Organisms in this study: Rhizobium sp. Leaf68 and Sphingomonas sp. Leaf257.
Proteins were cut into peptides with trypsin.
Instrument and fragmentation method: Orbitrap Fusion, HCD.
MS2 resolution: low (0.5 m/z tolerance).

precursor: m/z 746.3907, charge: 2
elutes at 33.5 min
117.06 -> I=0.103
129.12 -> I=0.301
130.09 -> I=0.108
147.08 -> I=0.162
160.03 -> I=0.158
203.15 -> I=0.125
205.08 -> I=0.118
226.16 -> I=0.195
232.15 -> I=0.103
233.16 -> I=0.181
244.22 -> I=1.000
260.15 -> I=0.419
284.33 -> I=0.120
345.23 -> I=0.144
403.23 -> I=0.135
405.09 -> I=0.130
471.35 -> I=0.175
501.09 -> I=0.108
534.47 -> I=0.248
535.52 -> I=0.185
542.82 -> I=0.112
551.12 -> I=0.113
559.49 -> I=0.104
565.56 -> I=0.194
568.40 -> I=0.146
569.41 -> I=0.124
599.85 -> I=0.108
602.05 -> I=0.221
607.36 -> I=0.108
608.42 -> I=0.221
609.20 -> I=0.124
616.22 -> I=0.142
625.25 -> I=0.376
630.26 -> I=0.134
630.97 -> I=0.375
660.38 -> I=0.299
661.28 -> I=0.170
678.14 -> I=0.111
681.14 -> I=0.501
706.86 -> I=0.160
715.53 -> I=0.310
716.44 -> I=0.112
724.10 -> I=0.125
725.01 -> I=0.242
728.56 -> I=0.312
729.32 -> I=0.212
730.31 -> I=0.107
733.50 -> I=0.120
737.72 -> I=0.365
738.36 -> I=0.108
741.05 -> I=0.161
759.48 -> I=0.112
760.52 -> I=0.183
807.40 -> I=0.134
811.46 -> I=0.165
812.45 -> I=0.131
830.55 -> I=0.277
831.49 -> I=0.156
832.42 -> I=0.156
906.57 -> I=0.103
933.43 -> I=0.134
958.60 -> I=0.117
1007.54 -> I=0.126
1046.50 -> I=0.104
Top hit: MTGDEKAVTLTTPK
Estimated confidence: 0.99
Modified residues: none
Molecular formula: C63H110N16O23S
Monoisotopic mass: 1490.7650 Da
Precursor error: +1.2 ppm
Intensity explained: 40%
Cleavages seen: 13 of 13
Order not shown by the fragments: none
Assigned peaks:
147.08: y1
244.22: y2
345.23: y3
559.49: y5
660.38: y6
759.48: y7
830.55: y8
958.60: y9
602.05: y11 2+
681.14: y13 2+
233.16: b2
405.09: b4
733.50: b7
933.43: b9
1046.50: b10
129.12: y1-H2O
226.16: y2-H2O
205.08: a2
737.72: precursor-H2O 2+
661.28: y6 M+1
831.49: y8 M+1